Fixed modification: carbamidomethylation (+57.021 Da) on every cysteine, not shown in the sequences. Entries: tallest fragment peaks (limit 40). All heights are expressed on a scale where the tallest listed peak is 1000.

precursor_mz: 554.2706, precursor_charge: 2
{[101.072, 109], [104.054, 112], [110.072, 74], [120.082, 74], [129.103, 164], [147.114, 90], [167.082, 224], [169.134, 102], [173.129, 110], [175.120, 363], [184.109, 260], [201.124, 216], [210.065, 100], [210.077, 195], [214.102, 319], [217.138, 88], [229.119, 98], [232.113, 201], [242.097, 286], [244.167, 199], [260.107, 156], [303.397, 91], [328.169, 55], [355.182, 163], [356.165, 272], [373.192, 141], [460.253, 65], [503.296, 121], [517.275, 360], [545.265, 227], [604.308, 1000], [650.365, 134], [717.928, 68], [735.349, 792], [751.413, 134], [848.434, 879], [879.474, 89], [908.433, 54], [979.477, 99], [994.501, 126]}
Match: QMLMSGGIDR, 99%
PTMs: none
Formula: C44H78N14O15S2
Monoisotopic mass: 1106.5212 Da
Source protein: Aspartyl-tRNA synthetase, mitochondrial, isoform D (AspRS-m, M9PDL2)
Location: 660-669
Organism: Drosophila melanogaster
Peak identities:
101.072,a1
104.054,imm. M
175.120,y1
201.124,ID-CO internal
229.119,ID internal
232.113,a2
242.097,b2-H2O
260.107,b2
355.182,b3-H2O
356.165,b3-NH3
373.192,b3
460.253,y4
517.275,y5
545.265,prec-H2O++
604.308,y6
735.349,y7
848.434,y8
979.477,y9

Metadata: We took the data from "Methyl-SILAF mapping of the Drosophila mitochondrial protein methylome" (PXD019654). The sample was sourced from Drosophila melanogaster. Digestion of the proteins employed trypsin. Ions fragmented via HCD.